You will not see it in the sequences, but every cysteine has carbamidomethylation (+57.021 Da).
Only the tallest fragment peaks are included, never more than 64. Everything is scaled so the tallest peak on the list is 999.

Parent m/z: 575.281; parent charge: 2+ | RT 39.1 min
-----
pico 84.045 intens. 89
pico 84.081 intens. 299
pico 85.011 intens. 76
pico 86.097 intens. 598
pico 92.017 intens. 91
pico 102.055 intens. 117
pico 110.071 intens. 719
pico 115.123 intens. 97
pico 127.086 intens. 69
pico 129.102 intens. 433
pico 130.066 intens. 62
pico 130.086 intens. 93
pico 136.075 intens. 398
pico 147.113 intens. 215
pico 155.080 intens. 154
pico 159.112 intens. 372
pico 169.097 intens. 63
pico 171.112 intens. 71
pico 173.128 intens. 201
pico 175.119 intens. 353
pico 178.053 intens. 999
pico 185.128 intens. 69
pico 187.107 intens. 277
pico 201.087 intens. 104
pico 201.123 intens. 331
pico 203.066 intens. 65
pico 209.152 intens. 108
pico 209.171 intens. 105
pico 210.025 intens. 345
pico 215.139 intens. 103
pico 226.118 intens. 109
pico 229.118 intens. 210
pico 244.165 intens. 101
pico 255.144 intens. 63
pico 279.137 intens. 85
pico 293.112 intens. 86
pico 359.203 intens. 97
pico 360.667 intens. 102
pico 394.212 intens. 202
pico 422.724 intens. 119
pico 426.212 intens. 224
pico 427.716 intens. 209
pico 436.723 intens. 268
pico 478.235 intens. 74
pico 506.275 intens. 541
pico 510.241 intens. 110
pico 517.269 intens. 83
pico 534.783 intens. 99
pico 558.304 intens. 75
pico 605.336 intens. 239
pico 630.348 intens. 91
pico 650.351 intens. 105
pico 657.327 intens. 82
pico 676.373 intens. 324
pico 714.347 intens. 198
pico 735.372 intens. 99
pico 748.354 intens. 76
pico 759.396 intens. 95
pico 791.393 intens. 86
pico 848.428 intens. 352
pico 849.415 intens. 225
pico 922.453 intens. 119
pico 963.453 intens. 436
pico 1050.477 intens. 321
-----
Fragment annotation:
175.119 y1
359.203 y3
506.275 y4
605.336 y5
676.373 y6
791.393 y7
848.428 y8
963.453 y9
1050.477 y10
187.107 b2
255.144 y2-17
169.097 b2-18
159.112 a2
ID: VSDGDAVFSPR
Confidence: 0.99
Matched intensity: 28%
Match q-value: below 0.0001
Protein match: Two-component system response regulator (RAM_04025, A0A9R0NRG2)
Protein positions: 130-140
Species: Amycolatopsis mediterranei
Order not shown by the fragments: S9-P10

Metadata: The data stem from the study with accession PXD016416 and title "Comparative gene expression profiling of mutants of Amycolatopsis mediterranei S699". In terms of species, the sample is from Amycolatopsis mediterranei S699. Sample details: material: cells. Digestion of the proteins employed trypsin. What were the spectra measured on? Q Exactive.